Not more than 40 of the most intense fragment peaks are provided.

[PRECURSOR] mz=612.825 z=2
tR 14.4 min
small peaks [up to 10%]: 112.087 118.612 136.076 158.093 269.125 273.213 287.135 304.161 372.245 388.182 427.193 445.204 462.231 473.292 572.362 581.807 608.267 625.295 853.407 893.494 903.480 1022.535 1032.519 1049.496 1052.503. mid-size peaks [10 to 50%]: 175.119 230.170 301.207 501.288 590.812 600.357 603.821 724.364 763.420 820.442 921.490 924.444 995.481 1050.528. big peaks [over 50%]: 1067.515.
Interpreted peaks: 112.087 is immonium R-NH3, 136.076 is immonium Y, 158.093 is y1-NH3, 175.119 is y1, 230.170 is intact tag, 273.213 is a1, 287.135 is y2-NH3, 301.207 is b1, 304.161 is y2, 372.245 is b2, 388.182 is y3-NH3, 445.204 is y4-NH3, 462.231 is y4, 473.292 is a3, 501.288 is b3, 572.362 is a4, 600.357 is b4, 603.821 is precursor-H2O(2+), 608.267 is y5-NH3, 625.295 is y5, 724.364 is y6, 763.420 is b5, 820.442 is b6, 853.407 is y7, 893.494 is a7, 903.480 is b7-H2O, 921.490 is b7, 924.444 is y8, 1022.535 is a8, 1032.519 is b8-H2O, 1050.528 is b8
Best match: (tmt)-AAEVYGTER (confidence 99%)
PTMs: a TMT 6/10/11-plex tag on the N-terminus; Chemical formula: C50[13C]4H86N13[15N]O18; Theoretical neutral mass: 1223.6349 Da; Share of listed intensity explained: 71%; Bond coverage: 8 of 8; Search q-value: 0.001; Species: Homo sapiens; Measured neutral mass: 1223.635 Da; Order taken from the database: none

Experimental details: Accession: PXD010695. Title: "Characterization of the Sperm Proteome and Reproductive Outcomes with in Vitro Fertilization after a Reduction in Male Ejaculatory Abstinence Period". The material is from Homo sapiens. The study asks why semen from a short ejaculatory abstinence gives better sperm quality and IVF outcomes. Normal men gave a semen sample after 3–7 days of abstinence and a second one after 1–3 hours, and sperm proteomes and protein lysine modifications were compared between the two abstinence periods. The sample: material: sperm from semen; clinical group: normal. Proteins were proteolysed with trypsin. Precursors were fragmented using HCD; instrument: Orbitrap Fusion.